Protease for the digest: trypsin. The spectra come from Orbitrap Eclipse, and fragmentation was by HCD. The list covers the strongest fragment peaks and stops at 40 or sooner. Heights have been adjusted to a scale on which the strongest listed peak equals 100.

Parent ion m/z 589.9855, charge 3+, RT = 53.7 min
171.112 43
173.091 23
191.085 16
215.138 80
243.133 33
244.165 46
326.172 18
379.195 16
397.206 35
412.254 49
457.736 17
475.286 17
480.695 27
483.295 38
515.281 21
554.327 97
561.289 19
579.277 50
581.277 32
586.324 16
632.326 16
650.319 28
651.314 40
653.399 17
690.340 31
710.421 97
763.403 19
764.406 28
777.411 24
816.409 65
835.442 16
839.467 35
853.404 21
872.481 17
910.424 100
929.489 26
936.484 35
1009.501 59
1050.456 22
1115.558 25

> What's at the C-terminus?
K = lysine.

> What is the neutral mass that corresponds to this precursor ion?
Evaluating 3 × (m/z − 1.00728) gives 1766.935 Da.

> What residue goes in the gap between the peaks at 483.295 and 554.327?
The peaks are 71.032 apart, matching alanine (A) with residue mass 71.037.

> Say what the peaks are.
ion	m/z
y2 +PK	244.17
y4 +PA	412.25
y5 +A	483.30
y6 +A	554.33
y7 +V	653.40
y8 +G	710.42
y9 +E	839.47
b5	515.28
b8 +TAE	816.41
b9 +L	929.49
b11 +EG	1115.56

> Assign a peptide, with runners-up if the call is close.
{"LKSEGTAELEGVAAPAPK": "confident"}

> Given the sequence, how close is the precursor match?
m/z (calc) = 589.9878; error = -3.8 ppm.

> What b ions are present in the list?
b5, b8, b9 and b11.

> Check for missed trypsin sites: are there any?
Missed after K2; count 1.